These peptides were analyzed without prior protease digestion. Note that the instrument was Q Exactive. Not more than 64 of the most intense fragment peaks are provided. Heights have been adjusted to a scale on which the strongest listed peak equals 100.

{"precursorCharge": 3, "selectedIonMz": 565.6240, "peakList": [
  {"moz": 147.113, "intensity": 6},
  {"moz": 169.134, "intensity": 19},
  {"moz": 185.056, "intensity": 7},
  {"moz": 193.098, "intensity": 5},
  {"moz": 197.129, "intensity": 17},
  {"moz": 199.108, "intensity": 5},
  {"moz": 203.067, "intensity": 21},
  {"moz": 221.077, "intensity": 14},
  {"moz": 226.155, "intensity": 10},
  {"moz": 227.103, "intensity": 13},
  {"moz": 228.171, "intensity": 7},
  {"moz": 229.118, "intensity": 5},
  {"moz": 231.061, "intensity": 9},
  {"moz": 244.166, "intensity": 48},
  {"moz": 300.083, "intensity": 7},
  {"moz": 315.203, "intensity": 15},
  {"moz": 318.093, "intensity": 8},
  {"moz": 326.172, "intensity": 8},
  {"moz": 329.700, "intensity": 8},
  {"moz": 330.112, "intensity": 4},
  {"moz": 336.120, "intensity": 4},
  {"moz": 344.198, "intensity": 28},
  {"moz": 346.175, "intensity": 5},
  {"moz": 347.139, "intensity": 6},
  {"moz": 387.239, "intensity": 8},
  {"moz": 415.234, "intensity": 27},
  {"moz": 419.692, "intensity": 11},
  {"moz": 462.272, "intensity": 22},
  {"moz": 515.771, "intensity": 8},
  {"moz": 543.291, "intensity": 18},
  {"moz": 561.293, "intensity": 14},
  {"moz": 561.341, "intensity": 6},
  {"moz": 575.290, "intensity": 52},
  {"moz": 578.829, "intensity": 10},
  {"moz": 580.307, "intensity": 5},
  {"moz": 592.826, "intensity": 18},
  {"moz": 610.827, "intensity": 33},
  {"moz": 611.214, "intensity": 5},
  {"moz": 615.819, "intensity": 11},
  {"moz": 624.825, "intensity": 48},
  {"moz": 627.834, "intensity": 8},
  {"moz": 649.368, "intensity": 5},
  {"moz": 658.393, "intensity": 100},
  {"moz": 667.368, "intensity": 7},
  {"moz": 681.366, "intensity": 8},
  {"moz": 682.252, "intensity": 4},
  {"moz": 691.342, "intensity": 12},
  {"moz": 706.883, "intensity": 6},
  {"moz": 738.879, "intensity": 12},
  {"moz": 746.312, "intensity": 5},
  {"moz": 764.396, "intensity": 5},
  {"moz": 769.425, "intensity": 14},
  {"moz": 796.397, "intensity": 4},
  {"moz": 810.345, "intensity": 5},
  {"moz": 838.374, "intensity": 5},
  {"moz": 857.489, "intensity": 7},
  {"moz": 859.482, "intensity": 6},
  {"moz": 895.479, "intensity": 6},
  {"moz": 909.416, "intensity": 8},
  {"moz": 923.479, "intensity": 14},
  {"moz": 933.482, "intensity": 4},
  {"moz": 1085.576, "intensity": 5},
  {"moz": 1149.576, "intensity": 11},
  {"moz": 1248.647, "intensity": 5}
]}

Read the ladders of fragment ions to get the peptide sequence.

The neutral mass calculated from the precursor m/z 565.6240 and charge 3+ is 1693.850 Da.

y series, read from the C-terminus, starting from water plus a proton (19.018):
y1 147.113: +128.095 = K
y2 244.166: +97.053 = P
y3 315.203: +71.037 = A
y4 462.272: +147.069 = F
y5 561.341: +99.069 = V
y6 658.393: +97.052 = P
y8 857.489: +199.096 = a gap, perhaps A + Q
Last y ion to whole peptide (MH+): 837.37 = a gap of unknown composition

b ladder (N-terminus first), start = proton (1.007):
b2 228.171: +227.164 = a gap, perhaps K + V
b? 691.342: +463.171 = a gap of unknown composition
b? 838.374: +147.032 = M(+15.99)
b? 909.416: +71.042 = A

From b 909.416, y 658.393 and the neutral mass: 128.06 = Q

Partial sequence: <gap 227.164><gap 463.171>M[+15.9949]AQPVFAPK.

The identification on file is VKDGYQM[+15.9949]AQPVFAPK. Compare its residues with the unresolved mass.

VK weighs 227.163, for the gap of 227.164.
DGYQ weighs 463.170, for the gap of 463.171.
The whole peptide comes to 1693.850 Da, against 1693.850 measured.

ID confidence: 99%
Explained peaks: 147.113 -> y1 | 244.166 -> y2 | 315.203 -> y3 | 462.272 -> y4 | 561.341 -> y5 | 658.393 -> y6 | 329.700 -> y6 2+ | 857.489 -> y8 | 228.171 -> b2 | 691.342 -> b6 | 346.175 -> b6 2+ | 838.374 -> b7 | 419.692 -> b7 2+ | 909.416 -> b8 | 226.155 -> y2-H2O | 769.425 -> y7-NH3 | 326.172 -> b3-NH3 | 336.120 -> DGY internal | 344.198 -> PVF internal | 347.139 -> QM[+15.9949]A internal | 415.234 -> PVFA internal